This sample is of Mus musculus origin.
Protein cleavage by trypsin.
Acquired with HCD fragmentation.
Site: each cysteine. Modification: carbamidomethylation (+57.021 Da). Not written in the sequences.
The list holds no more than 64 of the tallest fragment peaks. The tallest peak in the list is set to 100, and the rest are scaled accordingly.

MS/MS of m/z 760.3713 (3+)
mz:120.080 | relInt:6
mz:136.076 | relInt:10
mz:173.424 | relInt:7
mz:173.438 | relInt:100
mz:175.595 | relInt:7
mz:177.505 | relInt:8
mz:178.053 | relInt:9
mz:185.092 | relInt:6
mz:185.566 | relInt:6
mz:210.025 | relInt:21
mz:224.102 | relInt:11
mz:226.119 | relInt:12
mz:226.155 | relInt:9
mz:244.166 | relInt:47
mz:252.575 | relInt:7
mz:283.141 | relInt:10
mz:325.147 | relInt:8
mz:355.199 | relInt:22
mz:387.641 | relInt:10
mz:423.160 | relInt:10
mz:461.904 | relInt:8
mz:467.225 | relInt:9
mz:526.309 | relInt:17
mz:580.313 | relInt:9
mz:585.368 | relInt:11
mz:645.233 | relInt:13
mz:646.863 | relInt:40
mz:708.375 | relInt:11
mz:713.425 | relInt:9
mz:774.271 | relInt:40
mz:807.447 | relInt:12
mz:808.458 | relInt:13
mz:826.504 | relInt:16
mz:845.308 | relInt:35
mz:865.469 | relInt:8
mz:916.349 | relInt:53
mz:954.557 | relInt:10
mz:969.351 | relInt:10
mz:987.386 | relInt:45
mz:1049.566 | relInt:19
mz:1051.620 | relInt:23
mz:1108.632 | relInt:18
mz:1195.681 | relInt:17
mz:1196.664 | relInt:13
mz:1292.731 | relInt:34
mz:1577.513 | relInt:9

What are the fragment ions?
244.17 = y2 +PK | 585.37 = y5 +VLE | 713.43 = y6 +Q | 826.50 = y7 +L | 954.56 = y8 +Q | 1051.62 = y9 +P | 526.31 = y9^2+ | 1108.63 = y10 +G | 1195.68 = y11 +S | 1292.73 = y12 +P | 646.86 = y12^2+ | 645.23 = b6 | 774.27 = b7 +E | 845.31 = b8 +A | 916.35 = b9 +A | 987.39 = b10 +A | 226.16 = y2-18 | 355.20 = y3-18 | 185.09 = a2 | 226.12 = internal PQ | 283.14 = internal GPQ | 467.23 = internal PSGPQ | 580.31 = internal PSGPQL

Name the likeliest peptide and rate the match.
DPSCGQEAAAPSGPQLQVLEPK (0.95)